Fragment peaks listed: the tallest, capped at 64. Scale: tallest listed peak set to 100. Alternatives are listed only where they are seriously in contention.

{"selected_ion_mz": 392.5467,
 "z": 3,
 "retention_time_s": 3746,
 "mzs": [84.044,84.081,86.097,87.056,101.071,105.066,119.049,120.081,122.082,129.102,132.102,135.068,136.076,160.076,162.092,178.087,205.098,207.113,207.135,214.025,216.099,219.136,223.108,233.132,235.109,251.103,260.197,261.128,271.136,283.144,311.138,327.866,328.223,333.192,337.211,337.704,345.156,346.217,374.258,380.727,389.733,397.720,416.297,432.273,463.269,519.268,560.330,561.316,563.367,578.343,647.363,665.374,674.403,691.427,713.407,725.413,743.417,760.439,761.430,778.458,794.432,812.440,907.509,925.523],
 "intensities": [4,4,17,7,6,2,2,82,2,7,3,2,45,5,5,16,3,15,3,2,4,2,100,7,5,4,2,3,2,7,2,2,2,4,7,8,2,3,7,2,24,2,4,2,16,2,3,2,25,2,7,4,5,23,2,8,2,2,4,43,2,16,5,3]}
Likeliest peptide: SYFSQFRKI (99%)
PTMs: none
Elemental formula: C56H82N14O14
Explained intensity: 77%
Bond coverage: 7 of 8
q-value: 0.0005
Protein: PX domain-containing protein kinase-like protein (PXK, Q7Z7A4)
Location: 319-327
Neutral mass: 1174.618 Da
Interpreted peaks: 223.108 -> a_2, 120.081 -> Imm-F, 136.076 -> Imm-Y, 778.458 -> y_6, 563.367 -> y_4, 389.733 -> y_6²⁺, 691.427 -> y_5, 86.097 -> Imm-L/I, 463.269 -> y_7²⁺, 207.113 -> FS-CO internal, 337.704 -> y_5-NH3²⁺, 283.144 -> YF-CO internal, 101.071 -> Imm-Q, 674.403 -> y_5-NH3, 907.509 -> y_7-H2O, 235.109 -> FS internal, 761.430 -> y_6-NH3, 416.297 -> y_3, 216.099 -> SQ internal, 84.044 -> Imm-Q-NH3, 251.103 -> b_2, 84.081 -> Imm-K-NH3, 560.330 -> QFRK internal, 346.217 -> y_5²⁺, 132.102 -> y_1, 925.523 -> y_7, 519.268 -> SQFR internal, 260.197 -> y_2, 380.727 -> y_6-H2O²⁺, 432.273 -> FRK internal, 311.138 -> YF internal

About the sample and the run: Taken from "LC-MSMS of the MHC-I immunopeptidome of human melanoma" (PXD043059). The sample was prepared from Homo sapiens. Sample conditions: extract: MHC class I immunoprecipitated peptides. Enzyme: none (no digestion step). Instrument used: orbitrap.